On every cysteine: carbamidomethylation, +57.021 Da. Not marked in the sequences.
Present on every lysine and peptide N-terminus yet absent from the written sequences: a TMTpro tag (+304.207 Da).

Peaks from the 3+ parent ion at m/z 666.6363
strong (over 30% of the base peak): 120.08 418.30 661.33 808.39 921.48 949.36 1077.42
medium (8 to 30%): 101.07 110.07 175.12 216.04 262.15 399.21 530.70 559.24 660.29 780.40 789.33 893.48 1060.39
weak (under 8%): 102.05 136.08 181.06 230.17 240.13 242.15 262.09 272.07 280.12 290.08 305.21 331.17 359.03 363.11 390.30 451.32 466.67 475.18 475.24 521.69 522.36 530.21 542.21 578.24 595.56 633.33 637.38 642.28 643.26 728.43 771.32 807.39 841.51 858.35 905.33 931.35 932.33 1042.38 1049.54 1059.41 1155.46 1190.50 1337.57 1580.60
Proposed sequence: LY[Phospho]FLQCETCHSR, 99%
Elemental formula: C77[13C]7H130N21[15N]2O27PS2
Theoretical neutral mass: 1996.8861 Da
Error: +0.5 ppm
Matched intensity: 91%
Backbone bonds with an ion: 11 of 11
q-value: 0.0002
Organism: Homo sapiens
Matched peaks: 101.07 (immonium Q) | 102.05 (immonium E) | 110.07 (immonium H) | 120.08 (immonium F) | 136.08 (immonium Y) | 175.12 (y1) | 216.04 (immonium Y(ph)) | 242.15 (LQ internal) | 262.09 (TC internal) | 262.15 (y2) | 272.07 (CE-H2O internal) | 280.12 (y4^2) | 290.08 (CE internal) | 305.21 (intact tag) | 390.30 (a1) | 399.21 (y3) | 418.30 (b1) | 466.67 (y7-NH3^2) | 475.18 (y7^2) | 530.21 (y8-H2O^2) | 530.70 (y8-NH3^2) | 542.21 (y4-NH3) | 559.24 (y4) | 633.33 (a2) | 642.28 (y5-H2O) | 643.26 (y5-NH3) | 660.29 (y5) | 661.33 (b2) | 771.32 (y6-H2O) | 780.40 (a3) | 789.33 (y6) | 808.39 (b3) | 893.48 (a4) | 921.48 (b4) | 931.35 (y7-H2O) | 932.33 (y7-NH3) | 949.36 (y7) | 1049.54 (b5) | 1059.41 (y8-H2O) | 1060.39 (y8-NH3) | 1077.42 (y8) | 1190.50 (y9) | 1337.57 (y10) | 1580.60 (y11)

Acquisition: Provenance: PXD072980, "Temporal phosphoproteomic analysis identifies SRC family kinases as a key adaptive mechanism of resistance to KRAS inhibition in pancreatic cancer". This one is from Homo sapiens. Experimental condition: material: pancreatic cancer cells. The sample was digested using trypsin. Peptides were fragmented with HCD and the spectra were recorded on Orbitrap Exploris 480.